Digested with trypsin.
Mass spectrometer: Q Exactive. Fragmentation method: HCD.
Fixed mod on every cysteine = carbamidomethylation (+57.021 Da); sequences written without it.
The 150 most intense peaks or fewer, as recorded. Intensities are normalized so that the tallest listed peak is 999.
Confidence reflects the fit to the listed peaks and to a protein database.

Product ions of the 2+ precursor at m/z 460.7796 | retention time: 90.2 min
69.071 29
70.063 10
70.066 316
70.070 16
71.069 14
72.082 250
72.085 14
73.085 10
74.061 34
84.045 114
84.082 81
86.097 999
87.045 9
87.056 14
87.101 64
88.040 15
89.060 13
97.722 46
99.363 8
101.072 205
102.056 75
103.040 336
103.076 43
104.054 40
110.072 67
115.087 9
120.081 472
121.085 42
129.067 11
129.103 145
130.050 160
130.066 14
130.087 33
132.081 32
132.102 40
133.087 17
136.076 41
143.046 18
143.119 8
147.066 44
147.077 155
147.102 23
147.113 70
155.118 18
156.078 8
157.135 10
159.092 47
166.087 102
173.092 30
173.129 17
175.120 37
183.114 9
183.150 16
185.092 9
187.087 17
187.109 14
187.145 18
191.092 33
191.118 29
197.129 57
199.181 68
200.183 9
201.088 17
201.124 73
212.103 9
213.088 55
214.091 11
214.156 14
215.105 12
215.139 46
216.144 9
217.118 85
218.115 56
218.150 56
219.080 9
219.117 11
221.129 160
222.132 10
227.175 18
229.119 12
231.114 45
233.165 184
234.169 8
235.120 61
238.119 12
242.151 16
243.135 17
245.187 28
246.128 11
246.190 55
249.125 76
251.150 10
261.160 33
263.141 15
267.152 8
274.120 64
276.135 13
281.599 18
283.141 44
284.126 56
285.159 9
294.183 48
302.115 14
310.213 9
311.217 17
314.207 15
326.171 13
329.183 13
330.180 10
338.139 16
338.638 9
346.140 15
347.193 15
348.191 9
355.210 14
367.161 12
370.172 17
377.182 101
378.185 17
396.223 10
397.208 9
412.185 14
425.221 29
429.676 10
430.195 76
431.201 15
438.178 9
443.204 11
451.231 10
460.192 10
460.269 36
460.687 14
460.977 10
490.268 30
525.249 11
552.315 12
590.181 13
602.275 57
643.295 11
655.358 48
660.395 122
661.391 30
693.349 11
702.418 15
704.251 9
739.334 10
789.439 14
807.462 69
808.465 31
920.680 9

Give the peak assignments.
immonium E-H2O at 84.045, immonium K-NH3 at 84.082, immonium L/I at 86.097, immonium L/I isotope at 87.101, immonium E at 102.056, immonium F at 120.081, immonium F isotope at 121.085, y1-H2O at 129.103, y1-NH3 at 130.087, y1 at 147.113, y2-NH3 at 201.124, y2 at 218.150, a2 at 233.165, a2 isotope at 234.169, b2 at 261.160, int(SIL) at 314.207, y3-H2O at 329.183, b3-H2O at 330.180, y3 at 347.193, b3 at 348.191, y6 at 660.395, y7 at 807.462, y7 isotope at 808.465

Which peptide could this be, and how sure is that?
IFSILEAK - strong, 90%

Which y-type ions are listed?
y1, y2, y3, y6 and y7.